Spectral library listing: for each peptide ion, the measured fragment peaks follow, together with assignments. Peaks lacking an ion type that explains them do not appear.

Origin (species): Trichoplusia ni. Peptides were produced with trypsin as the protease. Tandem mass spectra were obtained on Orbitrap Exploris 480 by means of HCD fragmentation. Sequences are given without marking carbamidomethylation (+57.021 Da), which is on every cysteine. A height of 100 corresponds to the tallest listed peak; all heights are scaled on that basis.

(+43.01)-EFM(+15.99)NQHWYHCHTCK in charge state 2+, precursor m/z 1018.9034
120.0810  12% <imm F>
173.0558  31% <b1>
262.0865  24% <internal M(+15.99)N>
298.0975  18% <internal HC>
307.1438  64% <y2>
320.1247  33% <b2>
399.1438  12% <internal CHT>
408.1909  65% <y3>
527.2409  28% <y4-H2O>
545.2496  61% <y4>
687.2723  18% <y5-H2O>
705.2820  67% <y5>
782.3249  25% <b6-CH4SO>
818.3261  14% <a6>
824.3267  19% <y6-H2O>
842.3412  85% <y6>
846.3166  26% <b6>
850.8257  11% <y12-NH3++>
900.8770  31% <y13-CH4SO++>
932.8773  10% <y13++>
986.9001  50% <precursor-CH4SO++>
987.4002  100% <y7-H2O>
1005.4017  84% <y7>
1010.3949  30% <precursor-NH3++>
1032.4000  16% <b7>
1191.4821  80% <y8>
1310.5219  12% <y9-H2O>
1328.5381  63% <y9>
1570.6536  13% <y11>
Certainty: 90%